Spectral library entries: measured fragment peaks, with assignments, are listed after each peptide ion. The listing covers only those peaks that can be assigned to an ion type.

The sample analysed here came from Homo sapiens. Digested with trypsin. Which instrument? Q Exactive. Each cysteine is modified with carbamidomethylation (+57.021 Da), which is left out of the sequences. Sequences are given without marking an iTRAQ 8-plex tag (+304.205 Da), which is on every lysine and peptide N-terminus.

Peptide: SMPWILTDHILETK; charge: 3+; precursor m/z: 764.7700
110.0716: 100.0 <imm. H>
451.3154: 39.7 <y1>
305.2095: 20.7 <intact tag>
523.2820: 15.1 <b2>
806.4163: 14.7 <b4>
392.2425: 13.0 <b1>
159.0914: 12.5 <imm. W>
794.4935: 12.3 <y4>
919.5057: 11.4 <b5>
552.3644: 10.1 <y2>
1248.6625: 8.9 <b8>
102.0552: 7.9 <imm. E>
735.4329: 7.8 <y10-NH3(2+)>
681.4035: 7.1 <y3>
693.3618: 6.1 <b9(2+)>
505.2702: 5.4 <b2-H2O>
Confidence: confident, 99%

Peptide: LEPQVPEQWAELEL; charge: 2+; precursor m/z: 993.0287
547.3363: 100.0 <b2>
871.5155: 99.9 <b5>
159.0915: 67.0 <imm. W>
772.4476: 51.5 <b4>
418.2929: 45.4 <b1>
243.1334: 41.4 <y2-H2O>
227.1013: 22.2 <internal EP>
1225.6583: 21.3 <b8>
197.1281: 14.9 <internal VP>
519.3400: 13.4 <a2>
612.2745: 12.9 <internal PEQWA>
201.0860: 6.6 <internal AE>
390.2994: 6.1 <a1>
387.1628: 5.9 <internal WAE>
226.1169: 5.8 <internal PQ>
541.2379: 5.5 <internal PEQW>
325.1860: 4.9 <internal PQV>
1097.5953: 4.5 <b7>
305.2082: 4.4 <intact tag>
1197.6639: 4.2 <a8>
644.3796: 3.1 <b3>
369.1528: 3.0 <internal WAE-H2O>
Confidence: confident, 99%

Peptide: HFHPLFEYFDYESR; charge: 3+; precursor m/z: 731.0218
110.0717: 100.0 <imm. H>
442.2683: 18.9 <b1>
589.3357: 15.7 <b2>
136.0759: 13.6 <imm. Y>
175.1192: 12.1 <y1>
363.7018: 10.8 <b3(2+)>
554.2572: 9.7 <y4>
305.2098: 9.3 <intact tag>
561.3433: 7.7 <a2>
726.3951: 7.7 <b3>
262.1496: 7.7 <y2>
414.2709: 7.7 <a1>
979.4077: 6.5 <y7>
1255.5239: 6.0 <y9>
698.4004: 4.5 <a3>
816.3516: 4.5 <y6>
102.0553: 4.1 <imm. E>
1108.4556: 3.9 <y8>
412.2271: 3.7 <b4(2+)>
Confidence: confident, 99%